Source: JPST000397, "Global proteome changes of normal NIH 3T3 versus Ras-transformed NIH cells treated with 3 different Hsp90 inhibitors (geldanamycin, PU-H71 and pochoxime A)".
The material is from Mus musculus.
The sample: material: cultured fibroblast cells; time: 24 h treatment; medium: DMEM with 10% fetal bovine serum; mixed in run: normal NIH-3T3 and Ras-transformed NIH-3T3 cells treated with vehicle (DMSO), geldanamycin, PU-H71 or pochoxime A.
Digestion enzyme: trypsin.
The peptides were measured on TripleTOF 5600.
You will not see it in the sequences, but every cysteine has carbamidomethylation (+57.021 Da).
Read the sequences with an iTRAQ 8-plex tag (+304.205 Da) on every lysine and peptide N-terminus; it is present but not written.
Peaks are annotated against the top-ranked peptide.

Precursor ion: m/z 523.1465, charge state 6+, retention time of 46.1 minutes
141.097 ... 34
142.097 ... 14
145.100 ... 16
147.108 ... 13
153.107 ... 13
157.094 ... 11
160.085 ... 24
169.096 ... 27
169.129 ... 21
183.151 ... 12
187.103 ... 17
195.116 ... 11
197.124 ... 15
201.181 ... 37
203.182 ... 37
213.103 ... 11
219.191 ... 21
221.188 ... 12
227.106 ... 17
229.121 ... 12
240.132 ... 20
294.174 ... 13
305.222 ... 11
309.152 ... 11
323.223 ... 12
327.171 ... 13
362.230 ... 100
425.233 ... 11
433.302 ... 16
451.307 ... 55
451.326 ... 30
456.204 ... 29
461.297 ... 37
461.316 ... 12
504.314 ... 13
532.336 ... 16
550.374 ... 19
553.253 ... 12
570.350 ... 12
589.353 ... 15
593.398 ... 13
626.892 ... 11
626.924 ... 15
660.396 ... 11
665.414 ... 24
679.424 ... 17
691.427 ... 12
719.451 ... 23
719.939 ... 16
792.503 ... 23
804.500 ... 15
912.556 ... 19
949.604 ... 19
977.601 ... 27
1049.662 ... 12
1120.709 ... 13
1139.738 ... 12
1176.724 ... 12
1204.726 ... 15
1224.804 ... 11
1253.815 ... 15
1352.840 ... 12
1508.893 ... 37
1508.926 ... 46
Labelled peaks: b1 362.230; b13 1508.926; b2 461.297; y1 451.326; y3 665.414; b12^2 719.451; b7-17 912.556; b3 532.336; a2 433.302; b4 589.353; b14^2 804.500; b9 1139.738; b5 660.396
First choice: GVAGALRPLLQGAVPAASEPPVLDVK
Probability: 90%
Alternatives: none close
Mods: only the fixed ones
Error: -4.2 ppm
Explained intensity: 29%
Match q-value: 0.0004
Neutral mass: 3132.835 Da
Order not shown by the fragments: L6-L9, L10-G12, P15-L23, D24-V25